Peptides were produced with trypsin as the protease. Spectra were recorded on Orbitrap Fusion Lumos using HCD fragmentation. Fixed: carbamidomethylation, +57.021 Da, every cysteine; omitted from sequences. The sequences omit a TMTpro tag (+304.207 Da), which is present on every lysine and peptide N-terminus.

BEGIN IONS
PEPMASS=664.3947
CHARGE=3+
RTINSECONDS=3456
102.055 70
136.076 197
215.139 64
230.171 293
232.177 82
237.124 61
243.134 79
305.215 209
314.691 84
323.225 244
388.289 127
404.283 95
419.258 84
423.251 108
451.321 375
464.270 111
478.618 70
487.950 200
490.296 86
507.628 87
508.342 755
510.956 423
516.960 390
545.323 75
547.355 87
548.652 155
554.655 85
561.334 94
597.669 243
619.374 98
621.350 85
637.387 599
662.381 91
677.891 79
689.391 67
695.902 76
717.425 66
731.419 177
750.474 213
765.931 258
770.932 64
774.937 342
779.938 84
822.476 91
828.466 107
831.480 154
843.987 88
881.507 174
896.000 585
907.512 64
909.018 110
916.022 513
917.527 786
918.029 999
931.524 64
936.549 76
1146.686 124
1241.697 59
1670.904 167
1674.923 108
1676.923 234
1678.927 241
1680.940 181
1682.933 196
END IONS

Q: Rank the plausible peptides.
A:
- NAAQRPLGELWK, probability 99%

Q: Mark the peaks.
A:
imm(E): 102.055
whole tag: 305.215
b1: 419.258
b5++: 423.251
y1: 451.321
b2: 490.296
b3: 561.334
b9++: 621.350
b10++: 677.891
b4: 689.391
b11++: 770.932
b5-NH3: 828.466
y5: 936.549
y7: 1146.686
b9: 1241.697